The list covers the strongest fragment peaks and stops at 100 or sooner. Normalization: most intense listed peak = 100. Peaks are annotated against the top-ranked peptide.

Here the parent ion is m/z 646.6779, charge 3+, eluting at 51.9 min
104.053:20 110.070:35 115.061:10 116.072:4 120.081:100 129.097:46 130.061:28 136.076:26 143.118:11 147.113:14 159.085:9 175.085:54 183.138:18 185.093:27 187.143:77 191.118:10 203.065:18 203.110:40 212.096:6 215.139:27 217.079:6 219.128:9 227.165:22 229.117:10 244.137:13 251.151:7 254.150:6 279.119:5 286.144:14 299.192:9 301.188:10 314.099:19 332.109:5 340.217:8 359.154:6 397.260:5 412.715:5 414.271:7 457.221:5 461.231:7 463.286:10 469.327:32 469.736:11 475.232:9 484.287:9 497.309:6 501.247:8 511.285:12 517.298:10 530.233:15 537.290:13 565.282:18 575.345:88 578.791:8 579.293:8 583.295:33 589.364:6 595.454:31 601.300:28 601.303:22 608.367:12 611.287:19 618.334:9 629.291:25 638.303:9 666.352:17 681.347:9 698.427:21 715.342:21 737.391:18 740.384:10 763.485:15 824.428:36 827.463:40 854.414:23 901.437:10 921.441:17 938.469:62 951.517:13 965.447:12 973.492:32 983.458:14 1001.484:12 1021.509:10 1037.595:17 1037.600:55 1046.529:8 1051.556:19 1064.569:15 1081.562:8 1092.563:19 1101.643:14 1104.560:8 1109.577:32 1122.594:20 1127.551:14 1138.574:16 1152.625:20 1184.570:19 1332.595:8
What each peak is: 187.143 a2; 1037.600 y9; 827.463 y7; 110.070 imm H; 215.139 b2; 698.427 y6; 1152.625 y10; 147.113 y1; 901.437 b9; 299.192 y5++; 484.287 y4; 397.260 y3
Peptide matches:
- TLAENSGLDPIETLSHLK (prob. 0.95)
Chemical formula: C84H140N22O30 | Precursor mass error: +0.7 ppm | Neutral mass: 1937.012 Da | Cleavage: one end was not made by the enzyme

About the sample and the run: The digest was prepared with trypsin.